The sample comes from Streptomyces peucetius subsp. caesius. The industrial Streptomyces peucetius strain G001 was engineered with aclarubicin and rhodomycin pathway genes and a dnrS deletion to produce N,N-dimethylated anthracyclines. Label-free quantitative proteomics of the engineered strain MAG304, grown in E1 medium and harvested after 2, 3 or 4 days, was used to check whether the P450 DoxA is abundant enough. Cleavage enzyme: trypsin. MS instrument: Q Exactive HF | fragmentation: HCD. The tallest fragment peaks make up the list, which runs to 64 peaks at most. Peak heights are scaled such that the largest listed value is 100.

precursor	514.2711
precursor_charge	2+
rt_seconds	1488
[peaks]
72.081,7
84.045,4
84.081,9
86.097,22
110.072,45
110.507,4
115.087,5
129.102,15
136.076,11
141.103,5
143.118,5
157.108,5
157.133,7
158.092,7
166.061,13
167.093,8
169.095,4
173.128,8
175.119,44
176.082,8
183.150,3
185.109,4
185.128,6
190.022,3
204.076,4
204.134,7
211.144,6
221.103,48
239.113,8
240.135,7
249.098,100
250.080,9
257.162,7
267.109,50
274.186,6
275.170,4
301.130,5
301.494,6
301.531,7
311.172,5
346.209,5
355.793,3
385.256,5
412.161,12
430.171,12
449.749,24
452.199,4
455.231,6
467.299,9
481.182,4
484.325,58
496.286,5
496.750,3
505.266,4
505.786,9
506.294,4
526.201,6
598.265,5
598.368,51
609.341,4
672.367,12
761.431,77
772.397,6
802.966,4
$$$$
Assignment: EHYNPIVR, almost certain
Mods: none | Calculated mass: 1026.5247 Da | Precursor mass error: +2.9 ppm | Matched intensity: 68% | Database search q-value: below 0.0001 | From protein: Enoyl-CoA hydratase-related protein (OGH68_24020, A0ABY6IB46) | Protein positions: 91-98 | Order not fixed by the main ion series: P5-I6
Assigned peaks: 175.119 [y1] | 274.186 [y2] | 484.325 [y4] | 598.368 [y5] | 761.431 [y6] | 449.749 [y7(2+)] | 267.109 [b2] | 430.171 [b3] | 157.108 [y1-H2O] | 158.092 [y1-NH3] | 257.162 [y2-NH3] | 467.299 [y4-NH3] | 249.098 [b2-H2O] | 412.161 [b3-H2O] | 526.201 [b4-H2O] | 239.113 [a2] | 505.266 [precursor-H2O(2+)] | 183.150 [internal-PI-CO] | 211.144 [internal-PI] | 301.130 [internal-HY] | 72.081 [imm V] | 84.045 [imm E-H2O] | 86.097 [imm L/I] | 110.072 [imm H] | 136.076 [imm Y]